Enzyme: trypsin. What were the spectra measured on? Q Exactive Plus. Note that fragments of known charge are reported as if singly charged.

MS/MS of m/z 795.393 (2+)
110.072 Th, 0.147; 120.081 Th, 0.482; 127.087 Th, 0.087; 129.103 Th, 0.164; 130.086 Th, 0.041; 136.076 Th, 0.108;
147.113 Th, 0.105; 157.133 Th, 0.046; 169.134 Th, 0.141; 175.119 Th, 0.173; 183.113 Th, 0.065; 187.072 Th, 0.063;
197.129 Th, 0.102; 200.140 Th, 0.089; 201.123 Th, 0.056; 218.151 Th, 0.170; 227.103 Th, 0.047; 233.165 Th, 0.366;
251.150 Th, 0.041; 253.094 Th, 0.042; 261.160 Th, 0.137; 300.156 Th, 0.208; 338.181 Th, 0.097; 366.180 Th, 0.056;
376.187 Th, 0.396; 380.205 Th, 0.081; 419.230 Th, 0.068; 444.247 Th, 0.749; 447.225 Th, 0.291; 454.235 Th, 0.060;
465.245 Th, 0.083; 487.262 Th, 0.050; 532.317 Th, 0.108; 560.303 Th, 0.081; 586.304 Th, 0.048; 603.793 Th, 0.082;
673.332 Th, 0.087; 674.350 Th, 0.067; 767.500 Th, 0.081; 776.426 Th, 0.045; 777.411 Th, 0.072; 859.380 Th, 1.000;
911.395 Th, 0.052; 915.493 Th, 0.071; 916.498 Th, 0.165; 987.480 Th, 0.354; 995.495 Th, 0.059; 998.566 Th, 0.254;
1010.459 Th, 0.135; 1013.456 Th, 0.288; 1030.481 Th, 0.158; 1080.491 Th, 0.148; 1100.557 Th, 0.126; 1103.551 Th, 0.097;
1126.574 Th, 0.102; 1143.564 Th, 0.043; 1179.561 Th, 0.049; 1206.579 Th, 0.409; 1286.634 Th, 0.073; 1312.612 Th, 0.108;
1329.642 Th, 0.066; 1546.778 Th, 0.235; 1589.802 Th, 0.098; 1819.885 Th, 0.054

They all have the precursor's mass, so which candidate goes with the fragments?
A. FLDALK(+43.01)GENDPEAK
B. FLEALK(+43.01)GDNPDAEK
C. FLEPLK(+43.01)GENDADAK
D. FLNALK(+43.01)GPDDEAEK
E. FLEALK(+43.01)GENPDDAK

FLDALK(+43.01)GENDPEAK, labeled A.

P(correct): 0.90
Fragment assignments: 120.081 (Imm-F), 129.103 (y1-H2O), 130.086 (y1-NH3), 147.113 (y1), 187.072 (internal-DA), 200.140 (y2-H2O), 201.123 (y2-NH3), 218.151 (y2), 227.103 (internal-PE), 233.165 (a2), 261.160 (b2), 300.156 (internal-LDA), 376.187 (b3), 419.230 (a4), 444.247 (y4), 447.225 (b4), 532.317 (a5), 560.303 (b5), 859.380 (y8), 1013.456 (y9-NH3), 1030.481 (y9), 1143.564 (y10), 1312.612 (y12-NH3), 1329.642 (y12)